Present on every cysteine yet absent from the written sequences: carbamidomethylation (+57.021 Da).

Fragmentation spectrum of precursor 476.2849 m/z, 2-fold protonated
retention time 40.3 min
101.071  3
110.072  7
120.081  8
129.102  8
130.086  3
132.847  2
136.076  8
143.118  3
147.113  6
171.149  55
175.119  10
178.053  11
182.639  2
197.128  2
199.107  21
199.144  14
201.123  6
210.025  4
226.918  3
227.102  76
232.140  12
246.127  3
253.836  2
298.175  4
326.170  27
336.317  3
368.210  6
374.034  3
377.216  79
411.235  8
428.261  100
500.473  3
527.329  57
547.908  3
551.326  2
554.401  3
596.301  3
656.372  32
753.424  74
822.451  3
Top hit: VVPEVPVGR (0.99)
PTMs: none; Molecular formula: C43H74N12O12; Calculated mass: 950.5549 Da; Precursor error: +0.3 ppm; Bond coverage: 6 of 8; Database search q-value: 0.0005; From protein: Immunoglobulin superfamily member 8 (IGSF8, A0A4X1VTI3); Protein's organism: Sus scrofa; Residues the ladder does not order: P6-V7
What each peak is: 428.261 y4; 377.216 y7++; 227.102 int. PE; 753.424 y7; 527.329 y5; 171.149 a2; 656.372 y6; 326.170 int. VPE; 199.107 int. PE-CO; 199.144 b2; 232.140 y2; 175.119 y1; 411.235 y4-NH3; 368.210 y7-H2O++; 197.128 int. VP

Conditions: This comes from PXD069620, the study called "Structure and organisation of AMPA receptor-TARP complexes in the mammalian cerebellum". The origin of the sample is Sus scrofa domesticus. Native AMPA receptor complexes were purified from pig cerebellar synaptosomes with a GluA4-selective nanobody and analysed by label-free semi-quantitative proteomics to define core subunit and auxiliary subunit (TARP) composition. Triplicate purifications compared digitonin solubilisation, solubilisation with LMNG, and digitonin solubilisation after immunodepletion of GluA2. Sample details: material: cerebellar synaptosome AMPA receptor complexes; treatment: GluA4 nanobody (Nb74) pull-down. The proteins were cleaved with trypsin. Instrument and fragmentation method: Q Exactive Plus, HCD.